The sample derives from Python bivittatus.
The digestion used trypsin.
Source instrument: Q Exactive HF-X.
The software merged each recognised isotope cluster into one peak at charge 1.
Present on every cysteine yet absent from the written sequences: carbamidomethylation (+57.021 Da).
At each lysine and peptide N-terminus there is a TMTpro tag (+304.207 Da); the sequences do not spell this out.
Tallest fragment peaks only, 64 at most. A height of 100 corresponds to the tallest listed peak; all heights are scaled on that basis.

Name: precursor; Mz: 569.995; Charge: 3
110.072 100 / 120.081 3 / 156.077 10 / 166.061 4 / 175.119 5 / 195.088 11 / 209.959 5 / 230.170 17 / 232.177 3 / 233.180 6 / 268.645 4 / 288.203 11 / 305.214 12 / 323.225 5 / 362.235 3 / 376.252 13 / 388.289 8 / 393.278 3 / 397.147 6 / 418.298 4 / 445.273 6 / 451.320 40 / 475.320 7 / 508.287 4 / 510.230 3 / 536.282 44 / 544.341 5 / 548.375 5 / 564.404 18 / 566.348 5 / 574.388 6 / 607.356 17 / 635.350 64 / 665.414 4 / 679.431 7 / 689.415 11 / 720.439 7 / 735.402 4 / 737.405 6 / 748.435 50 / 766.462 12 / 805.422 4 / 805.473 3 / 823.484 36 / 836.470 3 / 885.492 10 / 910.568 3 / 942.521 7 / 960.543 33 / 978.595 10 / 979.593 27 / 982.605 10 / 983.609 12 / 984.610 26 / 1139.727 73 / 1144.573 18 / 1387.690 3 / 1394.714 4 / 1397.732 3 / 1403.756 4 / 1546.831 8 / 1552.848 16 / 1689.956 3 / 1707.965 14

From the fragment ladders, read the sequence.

Given a precursor m/z of 569.995 and a charge of 3+, the neutral mass equals 1706.963 Da.

For the y series, read from the C-terminus and start from water plus a proton (19.018):
y1 451.320: +432.302 = K(+304.21)
y2 564.404: +113.084 = L/I
y3 679.431: +115.027 = D
y4 766.462: +87.031 = S
y5 823.484: +57.022 = G
y6 960.543: +137.059 = H
MH+ exceeds the last y ion by 747.43, corresponding to a gap, left open

b ladder (N-terminus first), start = proton (1.007):
b1 376.252: +375.245 = A with the terminal +304.21
b2 536.282: +160.030 = C(+57.02)
b3 635.350: +99.068 = V
b4 748.435: +113.085 = L/I
b5 885.492: +137.057 = H
b6 942.521: +57.029 = G
b8 1144.573: +202.052 = a gap (could be D + S, in either order)
From the last b ion to the whole peptide (MH+ - H2O): 545.39 = a gap (could be K(+304.21) + L/I, in either order)

Peptide match ACVIHGSDLK; calc. mass 1706.963 Da. Telling L from I takes more than these masses.

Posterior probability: 0.99
Assigned peaks: {"110.07": "immonium H", "195.09": "int. HG", "305.21": "cleaved tag", "376.25": "b1", "397.15": "int. HGSD", "451.32": "y1", "508.29": "a2", "536.28": "b2", "564.40": "y2", "607.36": "a3", "635.35": "b3", "679.43": "y3", "720.44": "a4", "748.44": "b4", "766.46": "y4", "805.47": "y5-H2O", "823.48": "y5", "885.49": "b5", "942.52": "b6", "960.54": "y6", "1144.57": "b8", "1707.97": "precursor"}